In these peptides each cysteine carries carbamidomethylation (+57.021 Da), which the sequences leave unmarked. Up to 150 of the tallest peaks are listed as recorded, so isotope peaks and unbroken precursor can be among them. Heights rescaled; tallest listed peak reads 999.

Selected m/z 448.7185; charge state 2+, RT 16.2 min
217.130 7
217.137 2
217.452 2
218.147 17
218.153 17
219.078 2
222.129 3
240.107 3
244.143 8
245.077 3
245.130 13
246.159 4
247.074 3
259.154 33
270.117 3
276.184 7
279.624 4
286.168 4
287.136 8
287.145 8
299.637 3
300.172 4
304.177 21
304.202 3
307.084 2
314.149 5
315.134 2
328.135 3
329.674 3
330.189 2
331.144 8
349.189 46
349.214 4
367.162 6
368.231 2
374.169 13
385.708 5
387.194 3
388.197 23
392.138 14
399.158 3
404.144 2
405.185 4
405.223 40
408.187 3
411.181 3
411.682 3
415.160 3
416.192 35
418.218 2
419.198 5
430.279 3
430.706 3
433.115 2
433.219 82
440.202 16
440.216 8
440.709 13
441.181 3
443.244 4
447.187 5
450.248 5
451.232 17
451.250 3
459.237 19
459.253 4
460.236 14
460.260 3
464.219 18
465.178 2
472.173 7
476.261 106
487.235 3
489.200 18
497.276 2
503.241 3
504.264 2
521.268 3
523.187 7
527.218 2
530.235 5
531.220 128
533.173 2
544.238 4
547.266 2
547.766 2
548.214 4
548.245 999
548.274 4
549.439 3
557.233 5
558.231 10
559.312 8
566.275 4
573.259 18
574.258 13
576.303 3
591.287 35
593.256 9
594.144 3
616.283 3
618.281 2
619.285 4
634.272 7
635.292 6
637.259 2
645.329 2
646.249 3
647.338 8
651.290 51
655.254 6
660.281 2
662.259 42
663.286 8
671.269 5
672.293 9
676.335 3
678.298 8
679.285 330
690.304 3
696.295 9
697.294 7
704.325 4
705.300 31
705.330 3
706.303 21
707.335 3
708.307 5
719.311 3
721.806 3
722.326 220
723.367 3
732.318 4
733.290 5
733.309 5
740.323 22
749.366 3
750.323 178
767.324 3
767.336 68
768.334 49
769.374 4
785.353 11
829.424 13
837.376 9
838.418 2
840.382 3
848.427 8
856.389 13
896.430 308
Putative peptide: RFEDMAK
Estimated confidence: 99%
Formula: C38H61N11O12S; Theoretical neutral mass: 895.4222 Da; Share of listed intensity explained: 73%; Protein: Aldehyde dehydrogenase (CCNA_00424, A0A0H3C6U9); Residues: 80-86; Taxon: Caulobacter vibrioides; Neutral mass: 895.422 Da; Order not shown by the fragments: none
Fragment assignments:
mz,ion
218.147,y2
349.189,y3
464.219,y4
593.256,y5
740.323,y6
304.177,b2
433.219,b3
548.245,b4
679.285,b5
750.323,b6
286.168,b2-H2O
416.192,b3-NH3
530.235,b4-H2O
531.220,b4-NH3
662.259,b5-NH3
331.144,b5-H2O++
732.318,b6-H2O
733.290,b6-NH3
276.184,a2
405.223,a3
651.290,a5
722.326,a6
440.202,parent-NH3++
896.430,parent
219.078,internal DM-CO
245.077,internal ED
247.074,internal DM
523.187,internal FEDM

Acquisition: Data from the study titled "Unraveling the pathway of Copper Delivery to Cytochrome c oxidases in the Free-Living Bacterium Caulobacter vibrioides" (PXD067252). The biological material was derived from Caulobacter vibrioides NA1000. Sample conditions: strain: NA1000; material: whole cells. Protein cleavage by trypsin. The mass spectrometer used for acquisition was timsTOF Pro.